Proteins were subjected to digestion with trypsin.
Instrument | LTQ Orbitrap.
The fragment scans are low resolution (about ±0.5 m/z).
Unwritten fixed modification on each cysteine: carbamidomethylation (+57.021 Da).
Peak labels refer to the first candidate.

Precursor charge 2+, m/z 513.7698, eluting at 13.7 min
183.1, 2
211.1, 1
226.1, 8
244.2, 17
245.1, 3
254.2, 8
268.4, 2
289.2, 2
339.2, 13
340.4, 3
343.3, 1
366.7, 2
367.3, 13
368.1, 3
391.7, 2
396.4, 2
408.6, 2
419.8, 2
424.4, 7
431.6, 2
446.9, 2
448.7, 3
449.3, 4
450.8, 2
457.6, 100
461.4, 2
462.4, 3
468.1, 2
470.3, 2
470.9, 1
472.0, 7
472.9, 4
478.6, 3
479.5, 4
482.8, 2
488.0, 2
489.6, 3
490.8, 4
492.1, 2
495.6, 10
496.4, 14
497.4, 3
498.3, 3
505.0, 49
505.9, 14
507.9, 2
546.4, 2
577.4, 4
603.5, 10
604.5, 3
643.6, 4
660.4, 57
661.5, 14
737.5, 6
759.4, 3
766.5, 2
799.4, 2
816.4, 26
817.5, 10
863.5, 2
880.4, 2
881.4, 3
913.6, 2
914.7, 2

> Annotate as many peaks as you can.
mz,ion
603.5,y6
660.4,y7
759.4,y8
816.4,y9
457.6,y10^2
367.3,b4
424.4,b5
766.5,b9
244.2,y2-NH3
799.4,y9-NH3
863.5,b10-NH3
339.2,a4
396.4,a5
505.0,precursor-H2O^2
604.5,y6 13C
661.5,y7 13C
817.5,y9 13C

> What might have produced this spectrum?
LPGVGGGNNNK, probability 0.99

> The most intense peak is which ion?
The ion y10^2 accounts for m/z 457.6: the last 10 residues (PGVGGGNNNK), charge 2+.